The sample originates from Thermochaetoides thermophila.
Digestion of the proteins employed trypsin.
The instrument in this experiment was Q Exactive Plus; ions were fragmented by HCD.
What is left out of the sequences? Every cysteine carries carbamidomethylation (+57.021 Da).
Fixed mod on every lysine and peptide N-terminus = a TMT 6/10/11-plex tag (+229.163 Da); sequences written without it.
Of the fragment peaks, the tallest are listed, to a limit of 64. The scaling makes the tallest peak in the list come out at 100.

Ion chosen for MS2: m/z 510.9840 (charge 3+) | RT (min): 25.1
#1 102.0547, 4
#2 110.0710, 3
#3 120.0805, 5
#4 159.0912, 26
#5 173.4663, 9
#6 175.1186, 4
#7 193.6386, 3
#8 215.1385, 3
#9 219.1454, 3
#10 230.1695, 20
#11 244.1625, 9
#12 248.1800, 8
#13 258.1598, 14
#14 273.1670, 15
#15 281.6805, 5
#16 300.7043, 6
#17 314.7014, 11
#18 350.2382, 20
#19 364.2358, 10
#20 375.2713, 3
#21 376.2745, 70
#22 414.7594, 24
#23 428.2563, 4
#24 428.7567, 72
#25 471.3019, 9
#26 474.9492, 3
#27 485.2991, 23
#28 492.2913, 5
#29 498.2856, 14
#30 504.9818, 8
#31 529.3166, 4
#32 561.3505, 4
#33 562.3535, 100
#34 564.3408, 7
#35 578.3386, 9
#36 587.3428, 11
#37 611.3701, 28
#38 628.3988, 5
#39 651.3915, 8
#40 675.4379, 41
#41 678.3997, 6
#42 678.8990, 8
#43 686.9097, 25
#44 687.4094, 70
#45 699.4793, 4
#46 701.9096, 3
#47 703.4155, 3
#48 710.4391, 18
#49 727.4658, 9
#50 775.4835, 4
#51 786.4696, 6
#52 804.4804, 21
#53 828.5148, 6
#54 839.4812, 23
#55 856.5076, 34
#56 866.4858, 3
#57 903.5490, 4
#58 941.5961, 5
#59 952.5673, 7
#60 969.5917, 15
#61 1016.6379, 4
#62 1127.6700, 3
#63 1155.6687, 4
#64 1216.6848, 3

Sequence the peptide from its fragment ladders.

The precursor's neutral mass is 1529.930 Da, given m/z 510.9840 and charge 3+.

y ladder from the C-terminus, baseline water + proton = 19.018:
y1 376.2745: +357.2567 = K(+229.16)
y2 562.3535: +186.0790 = W
y3 675.4379: +113.0844 = L/I
y4 804.4804: +129.0425 = E
y5 903.5490: +99.0686 = V
y6 1016.6379: +113.0889 = L/I
Gap from the last y ion to MH+: 514.30 = a gap that could be E + R, or V + W, after taking off the terminal +229.16

The b ions, taken from the N-terminus, build up from a proton (1.007):
b? 628.3988: +627.3915 = an unresolved gap
b? 727.4658: +99.0670 = V
b? 856.5076: +129.0418 = E
b? 969.5917: +113.0841 = L/I
b? 1155.6687: +186.0770 = W
Mass difference, last b ion to MH+ minus H2O: 357.26 = K(+229.16)

Together the steps give <514.30>LVELWK, with each open stretch written as its mass. Read L as L or I.

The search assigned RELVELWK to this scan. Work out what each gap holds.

Gap 514.30 -> [+229.1629]-RE (514.307)
Calculated mass 1529.934 Da; observed 1529.930 Da.

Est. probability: 0.99
Marked peaks: 102.0547 is imm. E, 159.0912 is imm. W, 193.6386 is b1++, 230.1695 is cleaved tag, 258.1598 is b2++, 273.1670 is y2-NH3++, 281.6805 is y2++, 314.7014 is b3++, 364.2358 is b4++, 376.2745 is y1+, 428.7567 is b5++, 485.2991 is b6++, 498.2856 is b2-NH3+, 504.9818 is precursor-H2O+++, 562.3535 is y2+, 564.3408 is y7-H2O++, 578.3386 is b7++, 611.3701 is b3-NH3+, 628.3988 is b3+, 675.4379 is y3+, 710.4391 is b4-NH3+, 727.4658 is b4+, 786.4696 is y4-H2O+, 804.4804 is y4+, 828.5148 is a5+, 839.4812 is b5-NH3+, 856.5076 is b5+, 903.5490 is y5+, 941.5961 is a6+, 952.5673 is b6-NH3+, 969.5917 is b6+, 1016.6379 is y6+, 1127.6700 is y7-H2O+, 1155.6687 is b7+